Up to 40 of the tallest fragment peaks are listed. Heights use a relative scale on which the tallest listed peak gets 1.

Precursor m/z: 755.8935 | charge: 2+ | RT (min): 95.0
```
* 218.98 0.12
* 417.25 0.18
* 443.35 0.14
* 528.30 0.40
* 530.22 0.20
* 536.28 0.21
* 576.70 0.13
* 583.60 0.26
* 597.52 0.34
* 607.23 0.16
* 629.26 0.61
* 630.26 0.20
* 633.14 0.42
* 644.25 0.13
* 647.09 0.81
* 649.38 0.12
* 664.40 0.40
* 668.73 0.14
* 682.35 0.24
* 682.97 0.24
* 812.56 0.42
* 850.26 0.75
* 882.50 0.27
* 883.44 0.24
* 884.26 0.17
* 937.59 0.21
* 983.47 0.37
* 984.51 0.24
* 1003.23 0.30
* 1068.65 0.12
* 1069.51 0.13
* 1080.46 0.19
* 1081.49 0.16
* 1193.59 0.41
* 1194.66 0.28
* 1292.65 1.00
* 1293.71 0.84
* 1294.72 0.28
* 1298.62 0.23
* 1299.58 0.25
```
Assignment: LVDDWKPEPLVAE
Confidence: 0.99
Modifications: none
Formula: C70H107N15O22
Calculated monoisotopic mass: 1509.7715 Da
Error: +0.6 ppm
Explained intensity: 57%
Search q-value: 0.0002
Protein: Serine palmitoyltransferase 1 (lcb1, O59682)
Fragment annotation:
218.98 → y2
528.30 → y5
882.50 → y8
1068.65 → y9
1298.62 → y11
443.35 → b4
629.26 → b5
983.47 → b8
1080.46 → b9
1193.59 → b10
597.52 → b10++
1292.65 → b11
647.09 → b11++
682.35 → b12++
630.26 → b5 M+1
984.51 → b8 M+1
1081.49 → b9 M+1
1194.66 → b10 M+1
1293.71 → b11 M+1

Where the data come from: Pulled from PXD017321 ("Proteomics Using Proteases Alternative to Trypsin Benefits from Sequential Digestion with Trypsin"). The sample under study is from Schizosaccharomyces pombe OY26. Sample conditions: strain: oy26; material: whole cell lysate; extract: in-gel digest with GluC. Proteolysis: Glu-C. MS instrument: LTQ Orbitrap Elite | fragmentation: CID. Fragments were measured at unit resolution, so match them within 0.5 m/z.